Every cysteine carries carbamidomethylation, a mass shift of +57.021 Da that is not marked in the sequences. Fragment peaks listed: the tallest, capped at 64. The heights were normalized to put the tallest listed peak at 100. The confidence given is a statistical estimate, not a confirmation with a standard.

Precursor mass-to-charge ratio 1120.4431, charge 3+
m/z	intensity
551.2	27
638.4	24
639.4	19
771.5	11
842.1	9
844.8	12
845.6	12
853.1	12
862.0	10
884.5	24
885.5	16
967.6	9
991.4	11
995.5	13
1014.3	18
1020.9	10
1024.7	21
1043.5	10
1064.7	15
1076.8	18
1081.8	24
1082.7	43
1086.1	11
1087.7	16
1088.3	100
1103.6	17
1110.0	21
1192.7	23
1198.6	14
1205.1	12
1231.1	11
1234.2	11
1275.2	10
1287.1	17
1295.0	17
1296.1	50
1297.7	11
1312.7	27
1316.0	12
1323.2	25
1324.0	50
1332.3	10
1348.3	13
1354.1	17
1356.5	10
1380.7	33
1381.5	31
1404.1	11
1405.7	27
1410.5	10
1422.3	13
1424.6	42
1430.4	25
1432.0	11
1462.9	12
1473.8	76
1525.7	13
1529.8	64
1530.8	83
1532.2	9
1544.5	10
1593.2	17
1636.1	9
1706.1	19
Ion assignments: 551.2 is y4, 638.4 is y5, 884.5 is y7, 885.5 is y7 isotope, 995.5 is y8-18, 1082.7 is y25(3+), 1192.7 is y18(2+), 1287.1 is b20-18(2+), 1296.1 is b20(2+), 1312.7 is b21-98(2+) or y11-98, 1323.2 is y20(2+), 1380.7 is y21(2+), 1410.5 is y11, 1424.6 is y23-98(2+), 1430.4 is y22(2+), 1473.8 is y23(2+), 1525.7 is y12, 1529.8 is y24(2+), 1544.5 is b25-98(2+), 1593.2 is b25(2+), 1706.1 is b13
Likeliest peptide: NWLSVDFNNWKDWEDDS[Phospho]DEDMSNFDR
Confidence: 90%
Could also be: NWLSVDFNNWKDWEDDSDEDMS[Phospho]NFDR (5%)
PTMs: phosphorylation on S17; Formula: C142H192N37O55PS; Share of listed intensity explained: 43%; Protein match: Prostaglandin E synthase 3 (Ptges3, Q9R0Q7); Species: Mus musculus; Observed mass: 3358.307 Da

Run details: The sample comes from Mus musculus. Protein digestion was performed with trypsin. Instrument: LTQ Orbitrap (fragmentation by CID). Fragments were measured at unit resolution, so match them within 0.5 m/z.